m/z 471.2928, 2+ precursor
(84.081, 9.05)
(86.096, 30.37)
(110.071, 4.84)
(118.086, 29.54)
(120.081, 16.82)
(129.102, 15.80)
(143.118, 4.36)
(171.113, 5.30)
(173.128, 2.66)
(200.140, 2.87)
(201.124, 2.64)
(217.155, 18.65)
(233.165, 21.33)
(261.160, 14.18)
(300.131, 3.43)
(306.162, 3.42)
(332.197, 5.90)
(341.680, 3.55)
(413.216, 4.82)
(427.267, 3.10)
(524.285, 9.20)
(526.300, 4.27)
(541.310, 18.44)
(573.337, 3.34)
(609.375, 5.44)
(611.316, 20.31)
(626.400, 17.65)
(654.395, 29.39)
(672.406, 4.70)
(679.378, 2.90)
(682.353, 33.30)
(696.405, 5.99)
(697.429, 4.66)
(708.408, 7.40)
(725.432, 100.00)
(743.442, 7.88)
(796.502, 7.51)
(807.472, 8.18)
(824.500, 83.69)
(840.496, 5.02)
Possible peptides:
1. KLGQNIAVV 99%
Mods: none
Formula: C42H76N12O12
Calculated mass: 940.5706 Da
Precursor error: +0.5 ppm
Share of listed intensity explained: 67%
Source protein: Guanine nucleotide exchange factor subunit RIC1 (RIC1, Q4ADV7)
Location: 503-511
Precursor neutral mass: 940.571 Da
Order not fixed by the main ion series: K1-Q4
Peaks accounted for:
immonium K-17: 84.081
immonium L/I: 86.096
y1: 118.086
int. LG-28: 143.118
int. LG: 171.113
y2: 217.155
int. GQN: 300.131
int. LGQN: 413.216
b4: 427.267
b5-17: 524.285
b5: 541.310
a6: 626.400
b6: 654.395
b7-17: 708.408
b7: 725.432
a8: 796.502
b8-17: 807.472
b8: 824.500

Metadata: Sample: Homo sapiens. Sample details: run type: fraction series; strain: SK-N-MC expressing HLA-A*02:01; material: cells; health: Ewing sarcoma; treatment: untreated; extract: HLA class I peptides (bb7.2 immunoprecipitation); fraction: 8. These are peptides measured without any protease digest. Run on Orbitrap Fusion.